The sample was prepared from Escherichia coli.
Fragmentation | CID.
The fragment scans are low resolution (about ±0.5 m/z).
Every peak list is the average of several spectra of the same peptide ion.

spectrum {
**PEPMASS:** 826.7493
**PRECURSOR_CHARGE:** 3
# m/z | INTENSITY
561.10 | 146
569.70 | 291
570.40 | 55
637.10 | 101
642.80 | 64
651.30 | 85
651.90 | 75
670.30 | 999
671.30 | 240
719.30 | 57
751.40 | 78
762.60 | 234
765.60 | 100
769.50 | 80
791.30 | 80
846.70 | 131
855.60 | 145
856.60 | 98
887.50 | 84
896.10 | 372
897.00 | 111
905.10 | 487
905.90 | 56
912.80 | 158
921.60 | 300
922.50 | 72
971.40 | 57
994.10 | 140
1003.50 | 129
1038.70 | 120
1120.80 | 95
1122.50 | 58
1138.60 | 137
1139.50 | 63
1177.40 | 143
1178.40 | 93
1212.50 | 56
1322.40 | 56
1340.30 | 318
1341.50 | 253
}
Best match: LAASMYPDQSLYPANSVPAVVER
P(correct): 0.90
Chemical formula: C110H172N28O35S | Intensity explained: 72% | Bonds covered: 8 of 22 | Order not fixed by the main ion series: L1-M5, P7-L11, A14-S16, P18-V20, V21-R23
Identified fragments:
| m/z | ion |
|---|---|
| 569.70 | y11++ |
| 637.10 | b6 |
| 651.30 | y12++ |
| 670.30 | y6 |
| 671.30 | y6 M+1 |
| 719.30 | b13++ |
| 769.50 | y7 |
| 855.60 | b16++ |
| 896.10 | b17-H2O++ |
| 905.10 | b17++ |
| 921.60 | y17++ |
| 994.10 | y18-H2O++ |
| 1003.50 | y18++ |
| 1038.70 | b20++ |
| 1138.60 | y11 |
| 1139.50 | y11 M+1 |
| 1177.40 | b11 |
| 1178.40 | b11 M+1 |
| 1322.40 | b12-H2O |
| 1340.30 | b12 |
| 1341.50 | b12 M+1 |